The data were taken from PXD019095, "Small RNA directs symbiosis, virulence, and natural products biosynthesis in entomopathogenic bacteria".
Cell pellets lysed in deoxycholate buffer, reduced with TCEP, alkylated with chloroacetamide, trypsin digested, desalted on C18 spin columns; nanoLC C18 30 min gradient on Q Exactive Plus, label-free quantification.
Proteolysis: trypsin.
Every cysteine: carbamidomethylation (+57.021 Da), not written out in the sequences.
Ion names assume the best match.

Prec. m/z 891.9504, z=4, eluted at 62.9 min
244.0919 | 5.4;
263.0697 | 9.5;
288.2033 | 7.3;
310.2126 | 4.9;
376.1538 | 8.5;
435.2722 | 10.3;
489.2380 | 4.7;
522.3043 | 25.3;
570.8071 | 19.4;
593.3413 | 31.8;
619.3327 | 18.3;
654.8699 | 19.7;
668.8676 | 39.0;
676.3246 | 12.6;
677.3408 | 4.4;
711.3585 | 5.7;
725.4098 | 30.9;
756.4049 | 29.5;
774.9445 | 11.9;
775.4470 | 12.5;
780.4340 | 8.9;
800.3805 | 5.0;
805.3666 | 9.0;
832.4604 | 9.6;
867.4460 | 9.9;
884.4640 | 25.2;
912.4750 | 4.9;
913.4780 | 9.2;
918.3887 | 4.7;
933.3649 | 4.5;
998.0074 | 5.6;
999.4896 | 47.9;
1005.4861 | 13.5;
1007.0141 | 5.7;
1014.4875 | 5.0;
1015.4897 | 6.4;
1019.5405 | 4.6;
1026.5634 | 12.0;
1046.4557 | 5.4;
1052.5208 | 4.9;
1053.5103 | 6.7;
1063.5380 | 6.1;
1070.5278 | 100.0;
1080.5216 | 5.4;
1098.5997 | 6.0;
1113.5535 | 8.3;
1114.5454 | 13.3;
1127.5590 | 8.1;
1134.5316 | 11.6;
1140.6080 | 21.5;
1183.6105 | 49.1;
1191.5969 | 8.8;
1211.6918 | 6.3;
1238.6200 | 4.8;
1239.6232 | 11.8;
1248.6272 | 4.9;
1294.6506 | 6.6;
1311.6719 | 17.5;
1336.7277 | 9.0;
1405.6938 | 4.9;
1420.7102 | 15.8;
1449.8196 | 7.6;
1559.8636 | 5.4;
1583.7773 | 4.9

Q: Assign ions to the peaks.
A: y2 288.2033, y3 435.2722, y4 522.3043, y5 593.3413, y6 756.4049, y7 884.4640, y8 999.4896, y9 1070.5278, y10 1183.6105, y11 1311.6719, b7 913.4780, b8 1026.5634, b9 1140.6080, b9++ 570.8071, b10++ 619.3327, b11 1336.7277, b11++ 668.8676, b12 1449.8196, b12++ 725.4098, b13++ 774.9445, b14++ 832.4604, b15++ 912.4750, b18++ 1063.5380, b19++ 1127.5590, b20++ 1191.5969, y9-H2O 1052.5208, y9-NH3 1053.5103, y11-NH3 1294.6506, y12-H2O++ 711.3585, b17-NH3++ 998.0074, b21-NH3++ 1239.6232, internal DQ 244.0919, internal PVI 310.2126, b13++ isotope 775.4470

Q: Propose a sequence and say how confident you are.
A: LEKEYHLLNPVIVDCTSNQQIADQYASFLR, 99%